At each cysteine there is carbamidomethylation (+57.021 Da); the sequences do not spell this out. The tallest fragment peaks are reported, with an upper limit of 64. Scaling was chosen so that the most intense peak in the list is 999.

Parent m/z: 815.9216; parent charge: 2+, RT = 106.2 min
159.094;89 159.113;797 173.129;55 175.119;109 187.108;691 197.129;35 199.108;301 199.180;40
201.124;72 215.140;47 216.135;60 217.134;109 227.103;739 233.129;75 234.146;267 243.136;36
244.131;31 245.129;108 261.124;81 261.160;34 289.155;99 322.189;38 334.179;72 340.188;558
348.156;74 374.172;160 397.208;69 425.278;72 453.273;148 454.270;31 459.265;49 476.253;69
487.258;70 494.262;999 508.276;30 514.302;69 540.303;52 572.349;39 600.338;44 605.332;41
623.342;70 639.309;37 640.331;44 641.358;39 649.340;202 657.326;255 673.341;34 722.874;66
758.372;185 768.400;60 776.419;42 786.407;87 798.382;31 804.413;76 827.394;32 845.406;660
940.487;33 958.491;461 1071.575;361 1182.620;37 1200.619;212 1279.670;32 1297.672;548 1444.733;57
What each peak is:
a2	159.113
internal LS-28	173.129
b2	187.108
internal PE-28	199.108
internal LS	201.124
internal EL-28	215.140
y2-18	216.135
internal FP-28	217.134
internal PE	227.103
internal YP-28	233.129
y2	234.146
internal EL	243.136
internal FP	245.129
internal YP	261.124
b3	334.179
internal PEL	340.188
internal PYS	348.156
internal FPE	374.172
y3	397.208
internal PELL	453.273
y4-18	476.253
internal FPEL	487.258
y4	494.262
internal PELLS	540.303
y5-18	639.309
y11-18^2	640.331
y11^2	649.340
y5	657.326
y12^2	722.874
y6	758.372
y7-18	827.394
y7	845.406
y8-18	940.487
y8	958.491
y9	1071.575
y10	1200.619
y11-18	1279.670
y11	1297.672
y12	1444.733
Ranked matches:
* SVFPELLSTYPYSK: very high, 99%
Chemical formula: C78H115N15O23; Calculated monoisotopic mass: 1629.8290 Da; Explained intensity: 87%; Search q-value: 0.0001; Species: Bombyx mori; Precursor neutral mass: 1629.829 Da

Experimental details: Taxon: Bombyx mori. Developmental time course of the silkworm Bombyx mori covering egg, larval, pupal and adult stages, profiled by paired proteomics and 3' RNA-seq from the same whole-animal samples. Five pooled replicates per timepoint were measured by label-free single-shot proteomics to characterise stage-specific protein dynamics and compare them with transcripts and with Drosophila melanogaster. Sample conditions: material: whole animal; time: egg, freshly laid (white); stage: egg. Digestion protease: trypsin. Data were collected with HCD fragmentation on Orbitrap Exploris 480.